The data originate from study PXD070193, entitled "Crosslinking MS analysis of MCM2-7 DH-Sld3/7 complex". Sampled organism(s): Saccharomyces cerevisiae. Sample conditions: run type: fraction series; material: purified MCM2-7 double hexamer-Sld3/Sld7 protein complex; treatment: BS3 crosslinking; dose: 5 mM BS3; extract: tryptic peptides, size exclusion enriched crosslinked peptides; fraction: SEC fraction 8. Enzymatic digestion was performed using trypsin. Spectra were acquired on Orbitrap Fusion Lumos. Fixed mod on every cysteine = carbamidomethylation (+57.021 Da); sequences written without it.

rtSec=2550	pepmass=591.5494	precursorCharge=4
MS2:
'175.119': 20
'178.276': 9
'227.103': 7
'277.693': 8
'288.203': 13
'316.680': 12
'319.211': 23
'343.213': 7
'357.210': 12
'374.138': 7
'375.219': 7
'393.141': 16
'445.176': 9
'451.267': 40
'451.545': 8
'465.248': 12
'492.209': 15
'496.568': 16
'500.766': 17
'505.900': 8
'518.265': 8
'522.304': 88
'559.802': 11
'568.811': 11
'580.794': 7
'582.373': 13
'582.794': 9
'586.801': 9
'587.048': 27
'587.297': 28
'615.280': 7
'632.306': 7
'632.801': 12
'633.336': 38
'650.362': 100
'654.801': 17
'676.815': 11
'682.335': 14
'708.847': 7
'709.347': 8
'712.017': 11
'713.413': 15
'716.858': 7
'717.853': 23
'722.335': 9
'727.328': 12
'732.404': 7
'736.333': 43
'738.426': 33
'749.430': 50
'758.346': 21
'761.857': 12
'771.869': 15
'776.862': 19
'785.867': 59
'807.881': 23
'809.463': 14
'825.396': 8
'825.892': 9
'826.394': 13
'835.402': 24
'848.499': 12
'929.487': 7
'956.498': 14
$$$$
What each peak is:
175.119,y1 +R
288.203,y2 +I
451.267,y3 +Y
522.304,y4 +A
650.362,y5 +Q
749.430,y6 +V
375.219,y6 2+
848.499,y7 +V
632.801,y10 2+ +ND(+23.96)Y
682.335,y11 2+ +V
717.853,y12 2+ +A
825.892,y14 2+ +SE
712.017,y18 3+
582.373,b5
713.413,b6 +M
357.210,b6 2+
929.487,b8 +SE
465.248,b8 2+
500.766,b9 2+ +A
676.815,b12 2+ +VND(+23.96)
451.545,b12 3+
758.346,b13 2+ +Y
505.900,b13 3+
807.881,b14 2+ +V
633.336,y5-NH3
732.404,y6-NH3
708.847,y12-H2O 2+
587.048,precursor-H2O 4+
587.297,precursor-NH3 4+
615.280,internal-PVMSEA
709.347,y12-H2O 2+ isotope
826.394,y14 2+ isotope
Possible identities:
1. TKRPVMSEAVNDYVVQAYIR with an aluminium ion in place of three protons (+23.958 Da); the site is not settled (confidence 0.90)
From protein: DNA replication licensing factor MCM7 (MCM7, P38132) | Position in protein: 647-666 | Species: Saccharomyces cerevisiae | Measured neutral mass: 2362.168 Da